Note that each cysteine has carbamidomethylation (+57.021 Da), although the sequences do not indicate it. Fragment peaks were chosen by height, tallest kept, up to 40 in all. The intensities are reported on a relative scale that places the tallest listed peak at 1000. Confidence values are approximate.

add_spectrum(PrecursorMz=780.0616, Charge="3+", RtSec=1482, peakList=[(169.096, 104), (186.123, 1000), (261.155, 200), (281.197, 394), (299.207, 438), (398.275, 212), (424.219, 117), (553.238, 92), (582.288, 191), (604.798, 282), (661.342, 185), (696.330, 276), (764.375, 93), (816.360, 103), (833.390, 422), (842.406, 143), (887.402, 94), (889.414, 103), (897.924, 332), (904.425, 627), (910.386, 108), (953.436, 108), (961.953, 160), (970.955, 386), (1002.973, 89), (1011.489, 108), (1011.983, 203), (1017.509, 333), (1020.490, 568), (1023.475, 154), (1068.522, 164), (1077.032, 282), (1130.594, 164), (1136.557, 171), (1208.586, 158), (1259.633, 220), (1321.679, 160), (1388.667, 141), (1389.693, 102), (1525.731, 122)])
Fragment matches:
| m/z | ion |
|---|---|
| 261.155 | y2+ +NK |
| 424.219 | y3+ +Y |
| 582.288 | y5+ +GT |
| 696.330 | y6+ +N |
| 833.390 | y7+ +H |
| 904.425 | y8+ +A |
| 1017.509 | y9+ +I |
| 1130.594 | y10+ +L |
| 1259.633 | y11+ +E |
| 1388.667 | y12+ +E |
| 1525.731 | y13+ +H |
| 842.406 | y15++ +GT |
| 970.955 | y17++ +EQ |
| 1020.490 | y18++ +V |
| 1077.032 | y19++ +I |
| 186.123 | b2+ +GK |
| 299.207 | b3+ +I |
| 398.275 | b4+ +V |
| 1208.586 | b11+ |
| 604.798 | b11++ |
| 1321.679 | b12+ +L |
| 661.342 | b12++ |
| 816.360 | y7-NH3+ |
| 887.402 | y8-NH3+ |
| 897.924 | y16-NH3++ |
| 961.953 | y17-H2O++ |
| 1011.489 | y18-H2O++ |
| 1011.983 | y18-NH3++ |
| 1068.522 | y19-NH3++ |
| 169.096 | b2-NH3+ |
| 281.197 | b3-H2O+ |
Matches:
1) GKIVEQGTHEELIAHNGTYNK (confident)
Chemical formula: C101H160N30O34 | Calculated mass: 2337.1713 Da | Precursor error: -3.6 ppm | Source protein: ABC transporter related (Fjoh_0115, A5FNR8) | Location: 580-600 | Taxon: Flavobacterium johnsoniae | Precursor neutral mass: 2337.163 Da | Residues whose order the peaks leave open: G1-K2, E5-Q6, G7-T8, G17-T18, N20-K21

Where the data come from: Derived from Flavobacterium johnsoniae UW101. Conditions of this sample: strain: UW101; extract: SDS-PAGE gel bands, trypsin digest. Digestion enzyme: trypsin. Instrument: Orbitrap Fusion Lumos.